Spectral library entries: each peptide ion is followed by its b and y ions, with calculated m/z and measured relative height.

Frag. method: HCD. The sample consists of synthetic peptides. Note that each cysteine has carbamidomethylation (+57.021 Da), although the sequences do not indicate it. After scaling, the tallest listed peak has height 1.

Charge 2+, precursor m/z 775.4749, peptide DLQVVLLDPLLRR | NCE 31
175.12	0.15 (y1)
229.12	0.06 (b2)
357.18	0.29 (b3)
456.25	0.30 (b4)
547.86	0.02 (y9^2+)
555.31	0.24 (b5)
597.39	0.03 (y10^2+)
654.44	1.00 (y5)
661.42	0.05 (y11^2+)
668.40	0.19 (b6)
717.96	0.31 (y12^2+)
769.47	0.04 (y6)
781.48	0.09 (b7)
882.55	0.04 (y7)
896.51	0.03 (b8)
995.64	0.05 (y8)
1094.70	0.05 (y9)
1193.77	0.02 (y10)
1375.83	0.03 (b12)

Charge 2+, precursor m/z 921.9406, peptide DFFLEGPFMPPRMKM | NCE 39
263.10	1.00 (b2)
278.15	0.02 (y2)
409.19	0.01 (y3)
410.17	0.51 (b3)
523.26	0.05 (b4)
565.29	0.06 (y4)
652.30	0.02 (b5)
662.35	0.11 (y5)
709.32	0.02 (b6)
759.40	0.86 (y6)
890.44	0.14 (y7)
1037.51	0.07 (y8)
1134.56	0.28 (y9)
1191.58	0.46 (y10)
1320.63	0.16 (y11)
1433.71	0.03 (y12)

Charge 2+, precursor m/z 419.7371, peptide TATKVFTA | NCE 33
173.09	1.00 (b2)
191.10	0.55 (y2)
274.14	0.07 (b3)
338.17	0.06 (y3)
402.23	0.06 (b4)
501.30	0.18 (b5)
565.33	0.15 (y5)
648.37	0.32 (b6)
666.38	0.43 (y6)
737.42	0.08 (y7)

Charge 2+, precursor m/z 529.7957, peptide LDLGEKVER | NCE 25
175.12	0.05 (y1)
229.12	0.11 (b2)
304.16	0.02 (y2)
342.20	0.03 (b3)
359.20	0.06 (y6^2+)
403.23	0.05 (y3)
415.74	1.00 (y7^2+)
473.25	0.27 (y8^2+)
528.27	0.03 (b5)
531.32	0.09 (y4)
656.36	0.01 (b6)
660.37	0.04 (y5)
717.39	0.21 (y6)
830.47	0.09 (y7)
884.47	0.03 (b8)
945.50	0.04 (y8)

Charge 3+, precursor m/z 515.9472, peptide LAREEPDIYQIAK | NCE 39
147.11	0.21 (y1)
185.13	0.08 (b2)
218.15	0.28 (y2)
300.16	0.02 (b5^2+)
331.23	0.25 (y3)
341.23	0.11 (b3)
348.69	0.04 (b6^2+)
406.20	0.06 (b7^2+)
459.29	0.14 (y4)
470.27	0.10 (b4)
599.31	0.53 (b5)
622.36	0.33 (y5)
735.44	0.10 (y6)
811.39	1.00 (b7)
850.47	0.07 (y7)
924.48	0.10 (b8)
947.52	0.01 (y8)
1087.54	0.02 (b9)
1215.60	0.02 (b10)

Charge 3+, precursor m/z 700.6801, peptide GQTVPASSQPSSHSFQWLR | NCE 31
175.12	0.07 (y1)
186.09	0.26 (b2)
287.14	0.27 (b3)
288.20	0.02 (y2)
386.20	0.02 (b4)
474.28	0.02 (y3)
602.34	0.01 (y4)
622.81	0.17 (y10^2+)
730.36	0.06 (y12^2+)
749.41	0.02 (y5)
773.87	0.13 (y13^2+)
809.39	0.07 (y14^2+)
836.44	0.10 (y6)
857.92	1.00 (y15^2+)
907.45	0.04 (y16^2+)
973.50	0.10 (y7)
1060.53	0.05 (y8)
1147.56	0.05 (y9)
1244.62	0.52 (y10)
1546.74	0.02 (y13)

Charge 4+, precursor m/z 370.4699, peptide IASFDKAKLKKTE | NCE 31
148.06	0.21 (y1)
185.13	0.13 (b2)
249.11	0.27 (y2)
309.69	0.05 (y5^2+)
377.20	0.30 (y3)
403.24	0.16 (y10^3+)
409.26	0.14 (y7^2+)
432.25	0.63 (y11^3+)
455.93	0.39 (y12^3+)
473.31	0.50 (y8^2+)
505.30	0.24 (y4)
530.82	0.81 (y9^2+)
604.36	1.00 (y10^2+)
618.38	0.17 (y5)
647.87	0.98 (y11^2+)
746.48	0.15 (y6)
817.51	0.25 (y7)

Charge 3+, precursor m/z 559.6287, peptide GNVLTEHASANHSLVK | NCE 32
147.11	0.11 (y1)
172.07	0.88 (b2)
246.18	0.11 (y2)
271.14	0.28 (b3)
292.18	0.02 (y5^2+)
359.27	0.04 (y3)
384.22	0.02 (b4)
428.24	0.02 (y8^2+)
446.30	0.08 (y4)
463.76	0.03 (y9^2+)
532.29	0.51 (y10^2+)
583.36	0.05 (y5)
596.81	0.17 (y11^2+)
647.33	0.91 (y12^2+)
659.81	0.02 (b13^2+)
697.40	0.06 (y6)
703.87	1.00 (y13^2+)
753.41	0.33 (y14^2+)
768.44	0.07 (y7)
855.47	0.24 (y8)
926.51	0.24 (y9)
1063.56	0.06 (y10)
1192.61	0.02 (y11)

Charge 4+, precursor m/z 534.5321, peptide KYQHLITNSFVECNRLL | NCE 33
132.10	0.42 (y1)
245.19	0.05 (y2)
279.15	0.02 (b4^2+)
292.17	0.02 (b2)
335.69	0.06 (b5^2+)
338.18	0.05 (y5^2+)
392.23	0.09 (b6^2+)
401.29	0.07 (y3)
402.71	0.03 (y6^2+)
420.22	0.04 (b3)
442.75	0.11 (b7^2+)
452.24	0.02 (y7^2+)
499.77	0.33 (b8^2+)
515.33	0.33 (y4)
525.77	0.12 (y8^2+)
543.29	1.00 (b9^2+)
557.28	0.10 (b4)
616.82	0.18 (b10^2+)
666.36	0.07 (b11^2+)
670.37	0.12 (b5)
675.36	0.71 (y5)
783.45	0.15 (b6)
804.40	0.87 (y6)
884.50	0.03 (b7)
903.47	0.22 (y7)
998.54	0.02 (b8)
1085.57	0.05 (b9)
1232.64	0.01 (b10)